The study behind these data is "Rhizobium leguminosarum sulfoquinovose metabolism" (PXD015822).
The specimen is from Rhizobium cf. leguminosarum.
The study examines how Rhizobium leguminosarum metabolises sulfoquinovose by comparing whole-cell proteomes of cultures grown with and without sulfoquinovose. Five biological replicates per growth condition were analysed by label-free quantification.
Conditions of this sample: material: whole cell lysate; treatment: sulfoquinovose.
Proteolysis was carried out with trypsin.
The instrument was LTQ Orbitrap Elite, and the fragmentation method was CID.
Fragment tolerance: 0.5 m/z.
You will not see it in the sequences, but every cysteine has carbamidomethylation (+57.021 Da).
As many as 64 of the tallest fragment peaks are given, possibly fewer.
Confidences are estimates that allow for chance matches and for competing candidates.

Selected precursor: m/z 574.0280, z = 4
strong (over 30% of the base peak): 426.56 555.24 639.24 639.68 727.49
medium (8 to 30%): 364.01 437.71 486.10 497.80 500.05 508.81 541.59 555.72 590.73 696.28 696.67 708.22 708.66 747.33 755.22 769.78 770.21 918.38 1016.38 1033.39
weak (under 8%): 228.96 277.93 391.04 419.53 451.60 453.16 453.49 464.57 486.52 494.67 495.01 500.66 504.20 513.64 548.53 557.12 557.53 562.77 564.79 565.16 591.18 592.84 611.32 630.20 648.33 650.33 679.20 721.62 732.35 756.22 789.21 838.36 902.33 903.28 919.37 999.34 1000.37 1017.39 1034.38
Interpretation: LGYQHGVFNPADGVFTHMFR
Reliability: 99%
Next best: none
Formula: C106H149N29O27S | Calculated monoisotopic mass: 2292.0898 Da | Mass error: -3.0 ppm | Share of listed intensity explained: 52% | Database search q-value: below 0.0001 | Observed mass: 2292.083 Da | Order taken from the database: Y3-V7, G13-V14, F15-H17, M18-R20
Peaks accounted for:
y3 453.16
y6 838.36
y8++ 497.80
y9++ 555.24
y10++ 590.73
y11++ 639.24
y11+++ 426.56
y12++ 696.28
y13++ 769.78
y18+++ 708.66
y19+++ 727.49
b7 755.22
b8 902.33
b9 1016.38
b9++ 508.81
b11++ 592.84
b12++ 650.33
b9-NH3 999.34
b7 isotope 756.22
b8 isotope 903.28
b9-NH3 isotope 1000.37
b9 isotope 1017.39